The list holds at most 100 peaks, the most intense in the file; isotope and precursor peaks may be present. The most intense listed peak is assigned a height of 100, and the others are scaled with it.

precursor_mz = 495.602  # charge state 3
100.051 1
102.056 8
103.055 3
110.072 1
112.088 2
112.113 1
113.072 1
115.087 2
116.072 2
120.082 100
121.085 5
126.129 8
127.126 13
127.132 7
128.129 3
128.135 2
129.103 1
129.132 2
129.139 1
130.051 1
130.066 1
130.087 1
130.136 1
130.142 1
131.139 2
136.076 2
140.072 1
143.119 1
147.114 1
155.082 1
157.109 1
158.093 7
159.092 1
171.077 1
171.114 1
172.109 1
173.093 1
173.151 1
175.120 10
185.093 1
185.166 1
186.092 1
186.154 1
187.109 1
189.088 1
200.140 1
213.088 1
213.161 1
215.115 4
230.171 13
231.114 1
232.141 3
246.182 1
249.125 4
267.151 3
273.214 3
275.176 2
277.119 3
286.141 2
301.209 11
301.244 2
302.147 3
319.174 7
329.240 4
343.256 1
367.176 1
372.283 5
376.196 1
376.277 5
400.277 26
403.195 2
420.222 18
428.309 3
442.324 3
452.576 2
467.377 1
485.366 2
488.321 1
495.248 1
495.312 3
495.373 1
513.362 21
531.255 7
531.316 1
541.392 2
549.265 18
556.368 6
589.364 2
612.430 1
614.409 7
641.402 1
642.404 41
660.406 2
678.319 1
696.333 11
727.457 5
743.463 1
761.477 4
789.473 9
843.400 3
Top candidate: (tmt)-AVLEFFETSGR
Posterior probability: 99%
Elemental formula: C65[13C]4H106N15[15N]O20
Monoisotopic mass: 1483.7874 Da
Matched intensity: 82%
Backbone bonds with an ion: 10 of 10
From protein: Predicted nucleoside-diphosphate-sugar epimerase (H16_B1406, Q0K1C9)
Taxon: Cupriavidus necator
Measured neutral mass: 1483.784 Da
Fragment matches:
mz,ion
175.12,y1
232.14,y2
319.17,y3
420.22,y4
549.27,y5
696.33,y6
843.40,y7
301.21,b1
400.28,b2
513.36,b3
642.40,b4
789.47,b5
157.11,y1-H2O
158.09,y1-NH3
215.12,y2-NH3
302.15,y3-NH3
403.20,y4-NH3
531.26,y5-H2O
678.32,y6-H2O
273.21,a1
372.28,a2
485.37,a3
614.41,a4
761.48,a5
171.08,int. TS-H2O
185.17,int. VL-CO
189.09,int. TS
213.16,int. VL
249.13,int. EF-CO
277.12,int. EF
102.06,imm. E
112.09,imm. R-NH3
120.08,imm. F
230.17,whole tag
126.13,reporter ion
127.13,reporter ion
127.13,reporter ion
128.13,reporter ion
128.14,reporter ion
129.13,reporter ion
129.14,reporter ion
130.14,reporter ion
130.14,reporter ion
131.14,reporter ion
121.09,imm. F iso1

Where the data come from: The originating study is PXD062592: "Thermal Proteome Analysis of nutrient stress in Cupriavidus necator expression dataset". The sample was obtained from Cupriavidus necator H16. Recorded for this sample: strain: H16; material: cells. The digestion used trypsin. Tandem mass spectra were obtained on Q Exactive. The peak lists were processed by MaxQuant, which moves fragments of known charge to their 1+ m/z.